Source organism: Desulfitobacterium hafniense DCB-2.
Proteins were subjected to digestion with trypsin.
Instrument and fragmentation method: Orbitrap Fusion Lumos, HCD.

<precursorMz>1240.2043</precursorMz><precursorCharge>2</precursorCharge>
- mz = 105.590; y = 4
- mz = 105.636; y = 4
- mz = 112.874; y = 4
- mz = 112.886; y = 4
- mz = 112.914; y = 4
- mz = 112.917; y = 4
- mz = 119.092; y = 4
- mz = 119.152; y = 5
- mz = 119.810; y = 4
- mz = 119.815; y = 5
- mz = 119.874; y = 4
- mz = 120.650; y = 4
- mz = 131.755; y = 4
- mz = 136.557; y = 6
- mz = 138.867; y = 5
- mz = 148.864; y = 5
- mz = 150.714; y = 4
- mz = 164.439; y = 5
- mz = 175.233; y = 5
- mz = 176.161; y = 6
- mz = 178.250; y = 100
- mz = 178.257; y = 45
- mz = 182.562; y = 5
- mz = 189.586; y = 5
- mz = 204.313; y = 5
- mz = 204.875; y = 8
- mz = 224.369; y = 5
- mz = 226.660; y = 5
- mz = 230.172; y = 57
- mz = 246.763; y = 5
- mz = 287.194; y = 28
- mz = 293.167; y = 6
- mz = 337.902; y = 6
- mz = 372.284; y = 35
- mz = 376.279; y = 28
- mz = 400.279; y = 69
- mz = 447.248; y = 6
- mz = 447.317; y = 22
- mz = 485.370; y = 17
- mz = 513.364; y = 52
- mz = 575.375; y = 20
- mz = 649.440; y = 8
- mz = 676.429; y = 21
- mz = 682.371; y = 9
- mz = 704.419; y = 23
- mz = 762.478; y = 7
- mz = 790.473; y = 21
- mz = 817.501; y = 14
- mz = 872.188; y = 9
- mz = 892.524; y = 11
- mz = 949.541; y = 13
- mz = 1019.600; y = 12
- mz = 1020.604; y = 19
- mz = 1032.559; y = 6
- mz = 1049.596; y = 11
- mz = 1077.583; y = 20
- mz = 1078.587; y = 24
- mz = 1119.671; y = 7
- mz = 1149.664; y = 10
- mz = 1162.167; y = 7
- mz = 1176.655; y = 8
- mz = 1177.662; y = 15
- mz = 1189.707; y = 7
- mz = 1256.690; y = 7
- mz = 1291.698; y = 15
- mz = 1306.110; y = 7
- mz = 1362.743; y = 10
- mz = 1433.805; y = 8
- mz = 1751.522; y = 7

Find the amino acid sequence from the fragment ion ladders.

The neutral mass calculated from the precursor m/z 1240.2043 and charge 2+ is 2478.394 Da.

Reading from the C-terminal end, the y series starts at water plus a proton (19.018):
y1 376.279: +357.261 = K(+229.16)
y2 447.317: +71.038 = A
y3 575.375: +128.058 = Q
y4 704.419: +129.044 = E
y5 817.501: +113.082 = L/I
y7 1019.600: +202.099 = a gap consistent with T + T
y9 1189.707: +170.107 = a gap that could be A + V, or G + L/I
Subtracting the last y ion from MH+: 1289.69 = a stretch of undetermined residues

b ions read from the N-terminal end; the starting point is a proton (1.007):
b1 287.194: +286.187 = G with the terminal +229.16
b2 400.279: +113.085 = L/I
b3 513.364: +113.085 = L/I
b4 676.429: +163.065 = Y
b5 790.473: +114.044 = N
b(n) 1077.583: +287.110 = a gap that could be T + W
b(n) 1176.655: +99.072 = V

The complement of y 1189.707 lies 114.05 from b 1176.655: N

The steps fix (tmt)-GLLYN[gap 287.110]VN[gap 170.107][gap 202.099]LEQAK(tmt), where a mass stands for residues that they leave open. I and L are not distinguished.

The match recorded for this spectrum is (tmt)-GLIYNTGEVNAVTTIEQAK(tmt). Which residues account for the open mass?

Gap 287.110 -> TGE (287.112)
Gap 170.107 -> AV (170.106)
Gap 202.099 -> TT (202.095)
Whole peptide: calculated 2478.374 Da, measured 2478.394.

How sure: secure, 99%
Interpreted peaks:
| m/z | ion |
|---|---|
| 230.172 | cleaved tag |
| 287.194 | b1 |
| 372.284 | a2 |
| 376.279 | y1 |
| 400.279 | b2 |
| 447.317 | y2 |
| 485.370 | a3 |
| 513.364 | b3 |
| 575.375 | y3 |
| 676.429 | b4 |
| 704.419 | y4 |
| 762.478 | a5 |
| 790.473 | b5 |
| 817.501 | y5 |
| 1019.600 | y7 |
| 1049.596 | a8 |
| 1077.583 | b8 |
| 1078.587 | b8 isotope |
| 1176.655 | b9 |
| 1189.707 | y9 |